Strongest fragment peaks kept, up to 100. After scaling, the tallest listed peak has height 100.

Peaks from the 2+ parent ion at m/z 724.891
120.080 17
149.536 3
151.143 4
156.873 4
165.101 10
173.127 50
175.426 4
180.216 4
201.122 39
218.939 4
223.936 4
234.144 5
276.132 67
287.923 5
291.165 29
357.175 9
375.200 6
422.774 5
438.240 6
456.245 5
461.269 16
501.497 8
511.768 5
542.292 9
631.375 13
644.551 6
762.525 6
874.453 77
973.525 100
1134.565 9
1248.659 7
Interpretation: TVFQVDQGLGIGSK
Probability correct: 99%
Alternatives: none close
Modifications: none | Elemental formula: C64H105N17O21 | Calculated mass: 1447.7671 Da | Order taken from the database: T1-V2, F3-Q4, D6-Q7, G8-L9, G10-I11, S13-K14
Assigned peaks: {"y10": 973.53, "y9": 874.45, "int FQ": 276.13, "a2": 173.13, "b2": 201.12, "y3": 291.17, "imm F": 120.08, "y5": 461.27, "y7": 631.38, "y11-H2O++": 542.29, "y12": 1248.66, "int VFQ": 375.20, "y2": 234.14}

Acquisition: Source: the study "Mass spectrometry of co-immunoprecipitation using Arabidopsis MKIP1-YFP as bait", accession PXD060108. Organism(s): Arabidopsis thaliana. Sample details: strain: Col-0; extract: anti-YFP co-immunoprecipitate. enzyme=trypsin. Recorded on Q Exactive. Multiply charged fragments may be listed at their singly charged m/z, since the data were charge-deconvoluted.